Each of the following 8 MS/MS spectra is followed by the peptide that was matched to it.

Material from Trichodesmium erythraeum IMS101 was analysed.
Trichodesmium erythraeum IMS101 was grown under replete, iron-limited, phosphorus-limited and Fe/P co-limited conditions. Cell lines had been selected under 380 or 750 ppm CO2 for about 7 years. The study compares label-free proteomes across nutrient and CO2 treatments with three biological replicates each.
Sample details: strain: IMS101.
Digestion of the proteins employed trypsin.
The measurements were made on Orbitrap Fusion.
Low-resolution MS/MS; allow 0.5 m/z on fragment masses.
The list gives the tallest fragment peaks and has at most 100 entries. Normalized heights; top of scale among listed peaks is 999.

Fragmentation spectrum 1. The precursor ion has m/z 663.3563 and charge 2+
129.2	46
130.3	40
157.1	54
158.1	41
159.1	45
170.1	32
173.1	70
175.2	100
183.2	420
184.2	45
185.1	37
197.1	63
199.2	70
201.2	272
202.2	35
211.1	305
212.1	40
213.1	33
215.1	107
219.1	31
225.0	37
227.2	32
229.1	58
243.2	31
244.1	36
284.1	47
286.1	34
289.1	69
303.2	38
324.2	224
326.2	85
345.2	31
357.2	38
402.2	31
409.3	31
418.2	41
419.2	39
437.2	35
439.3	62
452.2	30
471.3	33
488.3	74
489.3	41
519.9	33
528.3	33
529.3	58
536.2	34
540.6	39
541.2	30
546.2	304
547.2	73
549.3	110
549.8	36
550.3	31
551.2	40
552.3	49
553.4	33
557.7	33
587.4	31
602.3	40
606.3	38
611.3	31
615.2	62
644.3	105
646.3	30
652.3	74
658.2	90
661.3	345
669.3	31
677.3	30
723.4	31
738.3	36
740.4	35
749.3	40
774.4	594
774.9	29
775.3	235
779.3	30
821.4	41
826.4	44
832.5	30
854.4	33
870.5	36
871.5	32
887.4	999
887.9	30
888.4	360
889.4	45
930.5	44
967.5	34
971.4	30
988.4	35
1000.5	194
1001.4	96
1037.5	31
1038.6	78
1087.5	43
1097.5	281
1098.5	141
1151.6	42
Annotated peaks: y(1) +R at 175.2 | y(3) +GG at 289.1 | y(4) +E at 418.2 | y(5) +Q at 546.2 | y(6) +D at 661.3 | y(7) +I at 774.4 | y(8) +L at 887.4 | y(9) +I at 1000.5 | y(10) +P at 1097.5 | y(10)^2+ at 549.3 | b(2) +DI at 229.1 | b(3) +P at 326.2 | b(4) +I at 439.3 | b(5) +L at 552.3 | b(9) at 1037.5 | b(11) +GG at 1151.6 | y(1)-H2O at 157.1 | y(2)-NH3 at 215.1 | y(5)-H2O at 528.3 | y(5)-NH3 at 529.3 | y(8)-NH3 at 870.5 | b(2)-H2O at 211.1 | a(2) at 201.2 | y(5) isotope at 547.2 | y(9) isotope at 1001.4 | y(10) isotope at 1098.5
Top hit: DIPILIDQEGGR
Probability correct: 99%
PTMs: none
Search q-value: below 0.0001
Order not shown by the fragments: D1-I2

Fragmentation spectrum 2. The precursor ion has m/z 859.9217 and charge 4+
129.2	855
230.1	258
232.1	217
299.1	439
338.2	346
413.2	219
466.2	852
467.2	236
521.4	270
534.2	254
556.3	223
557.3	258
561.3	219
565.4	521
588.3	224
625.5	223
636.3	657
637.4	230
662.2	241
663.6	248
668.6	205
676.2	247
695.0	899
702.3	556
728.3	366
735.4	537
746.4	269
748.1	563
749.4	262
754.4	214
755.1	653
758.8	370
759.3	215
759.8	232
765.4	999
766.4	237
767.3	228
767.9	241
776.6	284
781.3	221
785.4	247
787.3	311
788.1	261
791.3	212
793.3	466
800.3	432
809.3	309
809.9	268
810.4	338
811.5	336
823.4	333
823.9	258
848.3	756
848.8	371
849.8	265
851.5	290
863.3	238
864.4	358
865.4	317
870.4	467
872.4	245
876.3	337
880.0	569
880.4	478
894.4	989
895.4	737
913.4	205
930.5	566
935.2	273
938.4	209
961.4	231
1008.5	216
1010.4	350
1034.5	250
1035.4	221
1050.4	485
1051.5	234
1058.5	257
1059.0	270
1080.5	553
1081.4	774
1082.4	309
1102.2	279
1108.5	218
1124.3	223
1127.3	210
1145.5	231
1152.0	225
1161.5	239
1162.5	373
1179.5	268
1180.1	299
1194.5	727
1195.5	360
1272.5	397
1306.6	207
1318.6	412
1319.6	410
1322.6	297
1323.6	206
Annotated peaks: y(2) +YR at 338.2 | y(4) +GA at 466.2 | y(5) +V at 565.4 | y(6) +A at 636.3 | y(7) +E at 765.4 | y(8) +E at 894.4 | y(9) +W at 1080.5 | y(10) +N at 1194.5 | y(11) +Q at 1322.6 | b(8) at 851.5 | b(15)^2+ at 823.4 | b(19)^2+ at 1058.5 | b(21)^2+ +QN at 1179.5 | b(22)^2+ +W at 1272.5 | y(4) isotope at 467.2 | y(7) isotope at 766.4 | y(10) isotope at 1195.5 | y(11) isotope at 1323.6
Top hit: IKPNSPDVYHHLGDALTQQQNWEEAVGAYR
Probability correct: 99%
PTMs: none
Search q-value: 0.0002
Order not shown by the fragments: I1-V8, Y9-A15, L16-Q19, G27-A28, Y29-R30

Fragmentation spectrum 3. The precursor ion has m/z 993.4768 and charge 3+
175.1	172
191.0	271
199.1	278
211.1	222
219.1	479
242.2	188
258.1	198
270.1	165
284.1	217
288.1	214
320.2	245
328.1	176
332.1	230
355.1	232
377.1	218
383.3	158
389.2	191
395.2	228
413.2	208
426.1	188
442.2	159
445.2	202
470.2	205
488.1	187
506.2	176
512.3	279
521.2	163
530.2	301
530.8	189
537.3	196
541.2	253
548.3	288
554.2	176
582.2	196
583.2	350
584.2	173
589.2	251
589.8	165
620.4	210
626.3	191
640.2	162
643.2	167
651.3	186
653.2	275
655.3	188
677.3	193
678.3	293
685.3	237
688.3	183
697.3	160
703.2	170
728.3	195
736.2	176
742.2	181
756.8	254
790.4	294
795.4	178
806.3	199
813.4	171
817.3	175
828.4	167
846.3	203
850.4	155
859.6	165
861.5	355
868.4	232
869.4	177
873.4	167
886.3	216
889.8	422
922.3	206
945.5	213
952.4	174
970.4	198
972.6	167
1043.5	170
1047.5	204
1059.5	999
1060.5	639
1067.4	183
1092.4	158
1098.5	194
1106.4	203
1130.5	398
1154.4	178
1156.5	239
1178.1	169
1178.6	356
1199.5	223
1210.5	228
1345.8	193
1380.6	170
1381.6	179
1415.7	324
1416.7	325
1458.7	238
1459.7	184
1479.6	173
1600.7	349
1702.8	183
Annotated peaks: y(5) at 548.3 | y(6) +E at 677.3 | y(7) +L at 790.4 | y(8) +A at 861.5 | y(10) +PT at 1059.5 | y(11) +A at 1130.5 | y(18)^2+ at 970.4 | y(19)^3+ +L at 685.3 | y(25)^2+ at 1380.6 | b(2) +M(+15.99)A at 219.1 | b(3) +T at 320.2 | b(4) +G at 377.1 | b(5) +E at 506.2 | b(6) +F at 653.2 | y(9)-NH3 at 945.5 | a(2) at 191.0 | y(10)^2+ or y(5)-H2O at 530.2 | b(15)^2+ or y(23)^3+ at 868.4 | y(10) isotope at 1060.5
Top hit: M(+15.99)ATGEFIC(+57.02)LLDHDDTLAPTALENSLSK
Probability correct: 99%
PTMs: oxidation on M1 and carbamidomethylation on C8
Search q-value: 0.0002
Order not shown by the fragments: M1-A2, I7-C8, L10-L16, P18-T19, N23-K27

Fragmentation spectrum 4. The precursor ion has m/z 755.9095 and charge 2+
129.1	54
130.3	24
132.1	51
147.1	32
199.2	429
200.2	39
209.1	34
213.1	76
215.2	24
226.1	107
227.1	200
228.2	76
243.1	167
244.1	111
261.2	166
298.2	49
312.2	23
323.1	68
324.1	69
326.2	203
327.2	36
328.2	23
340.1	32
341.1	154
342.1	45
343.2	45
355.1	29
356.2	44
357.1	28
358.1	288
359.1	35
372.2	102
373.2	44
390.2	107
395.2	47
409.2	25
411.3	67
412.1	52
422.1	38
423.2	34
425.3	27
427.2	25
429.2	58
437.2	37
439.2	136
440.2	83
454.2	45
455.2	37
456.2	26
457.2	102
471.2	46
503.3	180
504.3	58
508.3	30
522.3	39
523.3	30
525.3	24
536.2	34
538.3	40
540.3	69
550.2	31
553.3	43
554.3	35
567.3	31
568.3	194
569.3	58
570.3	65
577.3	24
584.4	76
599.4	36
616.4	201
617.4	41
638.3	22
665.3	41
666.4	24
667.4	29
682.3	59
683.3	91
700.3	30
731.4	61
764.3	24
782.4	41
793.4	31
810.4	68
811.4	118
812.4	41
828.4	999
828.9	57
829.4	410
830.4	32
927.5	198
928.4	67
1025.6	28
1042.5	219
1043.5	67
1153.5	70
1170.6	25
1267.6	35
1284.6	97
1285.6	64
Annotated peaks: y(1) +K at 147.1 | y(2) +N at 261.2 | y(3) +E at 390.2 | y(4) +L at 503.3 | y(5) +I at 616.4 | y(6) +D at 731.4 | y(7) +P at 828.4 | y(8) +V at 927.5 | y(9) +D at 1042.5 | y(10) +Q at 1170.6 | y(11) +N at 1284.6 | b(2) +II at 227.1 | b(3) +N at 341.1 | b(5) +QD at 584.4 | b(6) +V at 683.3 | y(1)-H2O at 129.1 | y(2)-H2O at 243.1 | y(3)-H2O at 372.2 | y(5)-NH3 at 599.4 | y(7)-H2O at 810.4 | y(7)-NH3 at 811.4 | y(9)-NH3 at 1025.6 | y(10)-NH3 at 1153.5 | y(11)-NH3 at 1267.6 | b(2)-H2O at 209.1 | b(3)-H2O at 323.1 | b(3)-NH3 at 324.1 | b(5)-NH3 at 567.3 | b(6)-H2O at 665.3 | a(2) at 199.2 | y(4) isotope at 504.3 | y(5) isotope at 617.4 | y(7)-NH3 isotope at 812.4 | y(8) isotope at 928.4 | y(9) isotope at 1043.5 | y(11) isotope at 1285.6
Top hit: IINQDVPDILENK
Probability correct: 99%
PTMs: none
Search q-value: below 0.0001
Order not shown by the fragments: none

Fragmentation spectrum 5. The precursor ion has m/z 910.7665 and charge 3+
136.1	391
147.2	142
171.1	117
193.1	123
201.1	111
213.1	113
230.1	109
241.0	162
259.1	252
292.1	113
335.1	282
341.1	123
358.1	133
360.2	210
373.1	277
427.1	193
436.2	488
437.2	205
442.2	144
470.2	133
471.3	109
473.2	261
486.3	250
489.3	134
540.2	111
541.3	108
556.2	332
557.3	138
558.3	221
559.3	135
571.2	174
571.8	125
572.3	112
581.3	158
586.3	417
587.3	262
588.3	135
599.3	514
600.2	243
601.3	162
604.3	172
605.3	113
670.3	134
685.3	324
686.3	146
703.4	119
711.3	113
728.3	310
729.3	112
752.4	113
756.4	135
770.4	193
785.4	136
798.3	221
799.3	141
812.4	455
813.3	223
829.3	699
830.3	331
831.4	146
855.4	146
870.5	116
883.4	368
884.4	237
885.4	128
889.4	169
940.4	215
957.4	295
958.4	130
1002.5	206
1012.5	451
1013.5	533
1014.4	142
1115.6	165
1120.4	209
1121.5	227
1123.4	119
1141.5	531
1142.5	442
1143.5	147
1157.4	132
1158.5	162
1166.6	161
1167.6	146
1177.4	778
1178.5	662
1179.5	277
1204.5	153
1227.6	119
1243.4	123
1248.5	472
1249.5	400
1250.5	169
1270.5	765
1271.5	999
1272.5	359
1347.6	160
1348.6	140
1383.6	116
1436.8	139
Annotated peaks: y(1) +K at 147.2 | y(3) +GM at 335.1 | y(4) +T at 436.2 | y(5) +Y at 599.3 | y(6) +E at 728.3 | y(7) +T at 829.3 | y(8) +Q at 957.4 | y(9) +Y at 1120.4 | y(10) +G at 1177.4 | y(11) +A at 1248.5 | y(12) +V at 1347.6 | b(3) +LPF at 358.1 | b(4) +D at 473.2 | b(5) +L at 586.3 | b(7) +PE at 812.4 | b(8) +A at 883.4 | b(9) +E at 1012.5 | b(10) +E at 1141.5 | b(11) +E at 1270.5 | b(12) +L at 1383.6 | y(5)-H2O at 581.3 | y(8)-NH3 at 940.4 | b(2)-H2O at 193.1 | a(5) at 558.3 | Y immonium at 136.1 | y(5) isotope at 600.2 | y(6) isotope at 729.3 | b(7) isotope at 813.3 | y(7) isotope at 830.3 | b(8) isotope at 884.4 | y(8) isotope at 958.4 | b(10) isotope at 1142.5 | y(10) isotope at 1178.5 | y(11) isotope at 1249.5 | y(12) isotope at 1348.6
Top hit: LPFDLPEAEEELVAGYQTEYTGMK
Probability correct: 98%
PTMs: none
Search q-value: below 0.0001
Order not shown by the fragments: L1-F3, P6-E7, G22-M23

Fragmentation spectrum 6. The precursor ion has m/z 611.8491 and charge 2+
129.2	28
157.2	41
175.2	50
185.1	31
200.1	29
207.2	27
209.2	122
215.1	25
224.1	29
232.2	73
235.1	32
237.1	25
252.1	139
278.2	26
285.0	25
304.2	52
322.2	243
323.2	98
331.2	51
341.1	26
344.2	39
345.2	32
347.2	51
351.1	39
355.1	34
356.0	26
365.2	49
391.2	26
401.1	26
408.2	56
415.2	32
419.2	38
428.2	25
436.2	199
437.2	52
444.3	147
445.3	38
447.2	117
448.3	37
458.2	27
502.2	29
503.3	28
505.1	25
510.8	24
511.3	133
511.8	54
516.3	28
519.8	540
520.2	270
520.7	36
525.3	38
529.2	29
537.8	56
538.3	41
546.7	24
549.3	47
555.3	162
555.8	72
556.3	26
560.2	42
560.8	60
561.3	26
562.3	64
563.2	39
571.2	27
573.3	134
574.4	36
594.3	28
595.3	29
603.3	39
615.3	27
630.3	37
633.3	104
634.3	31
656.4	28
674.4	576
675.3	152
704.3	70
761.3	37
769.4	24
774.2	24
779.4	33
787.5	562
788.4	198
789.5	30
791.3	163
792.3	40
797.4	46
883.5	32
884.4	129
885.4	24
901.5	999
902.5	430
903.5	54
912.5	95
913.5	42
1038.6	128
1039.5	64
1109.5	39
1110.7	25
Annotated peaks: y(1) +R at 175.2 | y(2) +G at 232.2 | y(3) +V at 331.2 | y(4) +L at 444.3 | y(5) +E at 573.3 | y(6) +T at 674.4 | y(7) +I at 787.5 | y(8) +N at 901.5 | y(9) +H at 1038.6 | y(9)^2+ at 519.8 | y(10) +A at 1109.5 | b(2) +IA at 185.1 | b(3) +H at 322.2 | b(4) +N at 436.2 | b(5) +I at 549.3 | b(7) +TE at 779.4 | b(8)^2+ +L at 447.2 | y(2)-NH3 at 215.1 | y(6)-H2O at 656.4 | y(8)-H2O at 883.5 | y(8)-NH3 at 884.4 | b(3)-H2O at 304.2 | b(4)-NH3 at 419.2 | b(6)-NH3 at 633.3 | b(7)-H2O at 761.3 | a(4) at 408.2 | y(5)-H2O or y(10)^2+ at 555.3 | b(4) isotope at 437.2 | y(4) isotope at 445.3 | y(5) isotope at 574.4 | b(6)-NH3 isotope at 634.3 | y(6) isotope at 675.3 | y(7) isotope at 788.4 | y(8)-NH3 isotope at 885.4 | y(8) isotope at 902.5 | y(9) isotope at 1039.5 | y(10) isotope at 1110.7
Top hit: IAHNITELVGR
Probability correct: 99%
PTMs: none
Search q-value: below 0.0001
Order not shown by the fragments: none

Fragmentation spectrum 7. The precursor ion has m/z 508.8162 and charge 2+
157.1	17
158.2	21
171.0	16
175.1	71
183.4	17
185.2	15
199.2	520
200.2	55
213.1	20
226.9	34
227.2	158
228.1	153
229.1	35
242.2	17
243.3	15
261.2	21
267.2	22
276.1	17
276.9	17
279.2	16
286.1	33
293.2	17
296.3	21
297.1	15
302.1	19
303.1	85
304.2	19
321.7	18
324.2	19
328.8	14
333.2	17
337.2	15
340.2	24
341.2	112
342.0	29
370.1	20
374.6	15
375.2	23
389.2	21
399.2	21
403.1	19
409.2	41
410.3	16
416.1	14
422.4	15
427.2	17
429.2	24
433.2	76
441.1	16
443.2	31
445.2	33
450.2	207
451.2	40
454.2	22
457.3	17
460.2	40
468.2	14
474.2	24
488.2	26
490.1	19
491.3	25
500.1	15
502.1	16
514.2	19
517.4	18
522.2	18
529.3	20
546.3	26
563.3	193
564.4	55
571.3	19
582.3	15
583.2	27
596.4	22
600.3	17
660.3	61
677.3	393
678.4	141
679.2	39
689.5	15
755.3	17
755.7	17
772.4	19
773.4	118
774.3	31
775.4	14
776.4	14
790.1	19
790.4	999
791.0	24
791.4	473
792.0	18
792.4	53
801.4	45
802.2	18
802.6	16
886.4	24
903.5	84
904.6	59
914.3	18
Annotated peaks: y(1) +R at 175.1 | y(3) +GA at 303.1 | y(4) +F at 450.2 | y(5) +L at 563.3 | y(6) +N at 677.3 | y(7) +L at 790.4 | y(8) +I at 903.5 | b(2) +LI at 227.2 | b(3) +L at 340.2 | b(4) +N at 454.2 | y(1)-NH3 at 158.2 | y(3)-NH3 at 286.1 | y(4)-NH3 at 433.2 | y(5)-NH3 at 546.3 | y(6)-NH3 at 660.3 | y(7)-NH3 at 773.4 | y(8)-NH3 at 886.4 | a(2) at 199.2 | y(4) isotope at 451.2 | y(5) isotope at 564.4 | y(6) isotope at 678.4 | y(7)-NH3 isotope at 774.3 | y(8) isotope at 904.6
Top hit: LILNLFGAR
Probability correct: 99%
PTMs: none
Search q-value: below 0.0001
Order not shown by the fragments: G7-A8

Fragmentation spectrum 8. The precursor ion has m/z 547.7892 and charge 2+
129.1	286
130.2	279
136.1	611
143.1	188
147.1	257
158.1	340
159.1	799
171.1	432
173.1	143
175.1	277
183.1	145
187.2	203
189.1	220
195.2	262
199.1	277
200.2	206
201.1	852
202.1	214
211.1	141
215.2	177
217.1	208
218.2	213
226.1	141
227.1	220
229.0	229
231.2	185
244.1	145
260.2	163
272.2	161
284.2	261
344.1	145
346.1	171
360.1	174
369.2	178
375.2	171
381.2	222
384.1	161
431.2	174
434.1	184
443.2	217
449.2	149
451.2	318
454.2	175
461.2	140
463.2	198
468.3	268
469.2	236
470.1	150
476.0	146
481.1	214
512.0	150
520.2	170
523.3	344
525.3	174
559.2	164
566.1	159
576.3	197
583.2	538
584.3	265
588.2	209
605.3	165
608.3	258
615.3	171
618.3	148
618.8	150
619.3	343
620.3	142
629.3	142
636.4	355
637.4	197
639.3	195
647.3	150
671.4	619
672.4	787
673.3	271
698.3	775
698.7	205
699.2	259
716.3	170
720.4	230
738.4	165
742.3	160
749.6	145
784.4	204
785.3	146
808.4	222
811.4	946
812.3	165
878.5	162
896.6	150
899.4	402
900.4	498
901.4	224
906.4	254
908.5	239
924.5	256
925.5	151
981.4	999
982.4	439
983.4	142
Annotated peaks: y(1) +K at 147.1 | y(2) +A at 218.2 | y(3) +Y at 381.2 | y(4) +S at 468.3 | y(5) +D at 583.2 | y(6) +D at 698.3 | y(7) +L at 811.4 | y(8) +L at 924.5 | y(9) +G at 981.4 | b(2) +IG at 171.1 | b(3) +L at 284.2 | y(1)-H2O at 129.1 | y(2)-NH3 at 201.1 | y(4)-NH3 at 451.2 | y(8)-H2O at 906.4 | a(2) at 143.1 | a(4) at 369.2 | Y immonium at 136.1 | y(5) isotope at 584.3 | y(7) isotope at 812.3 | y(8) isotope at 925.5 | y(9) isotope at 982.4
Top hit: IGLLDDSYAK
Probability correct: 99%
PTMs: none
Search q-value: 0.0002
Order not shown by the fragments: none